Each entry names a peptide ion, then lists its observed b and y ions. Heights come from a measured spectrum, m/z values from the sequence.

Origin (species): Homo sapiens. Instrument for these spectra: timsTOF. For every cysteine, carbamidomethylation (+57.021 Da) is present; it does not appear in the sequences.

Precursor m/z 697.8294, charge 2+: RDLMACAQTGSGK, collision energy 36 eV
pic 272.135 / 0.586 b2
pic 385.219 / 0.558 b3
pic 449.235 / 1.000 y5
pic 516.260 / 0.586 b4
pic 577.294 / 0.990 y6
pic 587.297 / 0.865 b5
pic 648.331 / 0.721 y7
pic 808.362 / 0.173 y8
pic 818.365 / 0.615 b7
pic 879.399 / 0.490 y9
pic 946.423 / 0.577 b8
pic 1047.471 / 0.519 b9
pic 1104.492 / 0.289 b10

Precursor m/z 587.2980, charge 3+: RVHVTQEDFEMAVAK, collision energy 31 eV
pic 218.150 / 0.261 y2
pic 246.656 / 0.382 b4++
pic 256.177 / 0.099 b2
pic 317.218 / 0.416 y3
pic 361.209 / 0.746 b6++
pic 388.255 / 0.250 y4
pic 393.236 / 0.709 b3
pic 425.730 / 0.386 b7++
pic 483.244 / 1.000 b8++
pic 492.304 / 0.551 b4
pic 519.296 / 0.283 y5
pic 556.778 / 0.309 b9++
pic 584.271 / 0.132 y10++
pic 593.352 / 0.754 b5
pic 621.299 / 0.599 b10++
pic 634.795 / 0.323 y11++
pic 648.339 / 0.846 y6
pic 686.819 / 0.368 b11++
pic 721.410 / 0.423 b6
pic 722.338 / 0.195 b12++
pic 752.859 / 0.239 y13++
pic 795.407 / 0.088 y7
pic 807.391 / 0.246 b14++
pic 850.453 / 0.386 b7
pic 910.434 / 0.430 y8
pic 965.480 / 0.110 b8
pic 1039.476 / 0.353 y9
pic 1112.548 / 0.228 b9
pic 1167.535 / 0.132 y10
pic 1241.591 / 0.239 b10
pic 1268.583 / 0.198 y11

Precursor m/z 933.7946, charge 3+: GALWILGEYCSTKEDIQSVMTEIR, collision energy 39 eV
pic 428.229 / 0.441 b4
pic 541.313 / 0.874 b5
pic 649.334 / 0.559 y5
pic 654.397 / 0.423 b6
pic 711.419 / 0.739 b7
pic 748.402 / 0.514 y6
pic 840.461 / 0.243 b8
pic 898.930 / 0.585 y15++
pic 918.945 / 0.567 b16++
pic 963.493 / 0.450 y8
pic 1044.982 / 0.469 y17++
pic 1073.493 / 0.919 y18++
pic 1076.025 / 0.360 b19++
pic 1130.035 / 1.000 y19++
pic 1186.577 / 0.189 y20++

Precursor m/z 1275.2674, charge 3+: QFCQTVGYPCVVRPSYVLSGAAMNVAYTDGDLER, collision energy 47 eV
pic 564.224 / 0.762 b4
pic 763.351 / 0.873 y14++
pic 764.340 / 0.778 b6
pic 984.424 / 1.000 b8
pic 1039.469 / 0.968 y9
pic 1138.537 / 0.635 y10
pic 1241.508 / 0.143 b10
pic 1242.613 / 0.810 y23++
pic 1252.580 / 0.143 y11
pic 1420.689 / 0.968 y26++

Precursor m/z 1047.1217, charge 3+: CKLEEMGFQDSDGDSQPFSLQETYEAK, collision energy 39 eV
pic 289.133 / 0.450 b2
pic 347.193 / 0.307 y3
pic 402.217 / 0.436 b3
pic 510.256 / 0.507 y4
pic 531.260 / 0.622 b4
pic 656.825 / 0.664 y11++
pic 791.343 / 0.064 b6
pic 806.816 / 0.614 b14++
pic 868.405 / 0.657 y7
pic 914.362 / 0.622 b16++
pic 1068.521 / 0.657 y9
pic 1079.938 / 0.343 b19++
pic 1136.480 / 1.000 b20++
pic 1215.589 / 0.479 y10
pic 1312.642 / 0.400 y11
pic 1699.657 / 0.314 b15

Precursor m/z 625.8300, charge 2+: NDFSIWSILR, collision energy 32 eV
pic 288.203 / 0.580 y2
pic 377.146 / 0.471 b3
pic 401.287 / 0.546 y3
pic 464.178 / 0.664 b4
pic 488.319 / 0.395 y4
pic 674.398 / 0.849 y5
pic 787.482 / 0.445 y6
pic 874.515 / 1.000 y7
pic 1021.583 / 0.672 y8
pic 1136.610 / 0.428 y9

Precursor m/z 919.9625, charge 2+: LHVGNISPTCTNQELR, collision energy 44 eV
pic 251.150 / 0.968 b2
pic 350.219 / 0.693 b3
pic 521.283 / 0.436 b5
pic 634.367 / 1.000 b6
pic 721.399 / 1.000 b7
pic 1118.526 / 0.968 y9
pic 1205.558 / 1.000 y10
pic 1318.642 / 0.484 y11
pic 1489.706 / 0.726 y13